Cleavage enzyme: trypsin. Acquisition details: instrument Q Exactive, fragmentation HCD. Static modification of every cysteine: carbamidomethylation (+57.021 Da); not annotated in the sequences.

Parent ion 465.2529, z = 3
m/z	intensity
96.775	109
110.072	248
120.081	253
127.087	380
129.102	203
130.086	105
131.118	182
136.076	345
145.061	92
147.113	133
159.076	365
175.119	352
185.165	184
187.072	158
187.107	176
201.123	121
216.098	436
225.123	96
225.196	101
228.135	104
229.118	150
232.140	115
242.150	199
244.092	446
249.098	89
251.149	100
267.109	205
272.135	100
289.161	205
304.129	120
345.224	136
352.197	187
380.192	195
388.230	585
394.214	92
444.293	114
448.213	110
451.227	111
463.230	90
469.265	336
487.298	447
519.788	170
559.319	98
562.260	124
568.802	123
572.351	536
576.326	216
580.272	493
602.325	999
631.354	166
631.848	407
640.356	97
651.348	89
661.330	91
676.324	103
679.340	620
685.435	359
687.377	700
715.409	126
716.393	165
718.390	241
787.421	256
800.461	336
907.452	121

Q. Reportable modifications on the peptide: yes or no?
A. No.

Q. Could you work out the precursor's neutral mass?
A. The m/z less the proton mass (1.00728), all multiplied by 3, is 1392.737 Da.

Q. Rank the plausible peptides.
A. EHLAEVLDVVNR 99%

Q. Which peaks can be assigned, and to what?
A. 175.119 y1, 289.161 y2, 388.230 y3, 487.298 y4, 602.325 y5, 715.409 y6, 267.109 b2, 380.192 b3, 451.227 b4, 580.272 b5, 679.340 b6, 907.452 b8, 272.135 y2-NH3, 249.098 b2-H2O, 562.260 b5-H2O, 661.330 b6-H2O, 352.197 a3, 651.348 a6, 110.072 immonium H
Further peaks fit a co-eluting peptide: IQLTHLGADVIGR (3+, m/z 464.94): 232.140 y2, 242.150 b2, 345.224 y3, 444.293 y4, 559.319 y5, 687.377 y7, 800.461 y8